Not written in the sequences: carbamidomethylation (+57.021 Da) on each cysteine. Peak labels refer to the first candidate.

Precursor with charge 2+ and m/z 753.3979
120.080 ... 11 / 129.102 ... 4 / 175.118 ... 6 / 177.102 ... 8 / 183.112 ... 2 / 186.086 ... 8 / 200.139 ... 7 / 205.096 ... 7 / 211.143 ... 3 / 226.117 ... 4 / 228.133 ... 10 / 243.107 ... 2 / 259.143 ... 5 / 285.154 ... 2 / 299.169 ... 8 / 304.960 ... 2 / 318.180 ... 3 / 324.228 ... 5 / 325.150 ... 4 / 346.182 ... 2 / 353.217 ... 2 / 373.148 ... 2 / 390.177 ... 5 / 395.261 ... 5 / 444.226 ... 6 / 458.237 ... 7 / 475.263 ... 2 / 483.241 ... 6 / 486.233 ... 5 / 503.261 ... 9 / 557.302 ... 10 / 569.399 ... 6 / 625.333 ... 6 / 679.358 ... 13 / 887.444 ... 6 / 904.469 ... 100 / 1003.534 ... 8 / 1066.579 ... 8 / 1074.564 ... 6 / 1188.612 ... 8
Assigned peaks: 904.47 (y8), 679.36 (y6), 120.08 (imm(F)), 228.13 (int(LN)), 503.26 (b5), 1003.53 (y9), 299.17 (int(LNA)), 177.10 (a2), 1188.61 (y11), 186.09 (int(NA)), 205.10 (b2), 200.14 (int(LN-CO)), 887.44 (y8-NH3), 483.24 (y4), 444.23 (y8-NH3^2), 175.12 (y1), 1074.56 (y10), 486.23 (b5-NH3), 226.12 (int(PQ)), 318.18 (b3), 475.26 (a5), 346.18 (y3), 285.15 (int(NAV))
Call: GFLNAVPQPVHGNR, 99%
PTMs: none
Elemental formula: C67H104N22O18
Calculated mass: 1504.7899 Da
Error: -5.7 ppm
Share of listed intensity explained: 76%
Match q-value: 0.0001
Source protein: Mitotic checkpoint serine/threonine-protein kinase BUB1 beta (Bub1b, Q9Z1S0)
Position in protein: 250-263
Organism: Mus musculus
Order not shown by the fragments: G1-F2, P7-Q8, P9-V10, G12-N13

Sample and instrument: The sample was obtained from Mus musculus. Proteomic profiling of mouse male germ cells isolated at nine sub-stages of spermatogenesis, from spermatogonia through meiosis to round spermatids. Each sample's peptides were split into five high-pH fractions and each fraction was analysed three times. The sample: material: male germ cells; fraction: fraction 5. Protease for the digest: trypsin. Peptides were fragmented with HCD and the spectra were recorded on Q Exactive HF.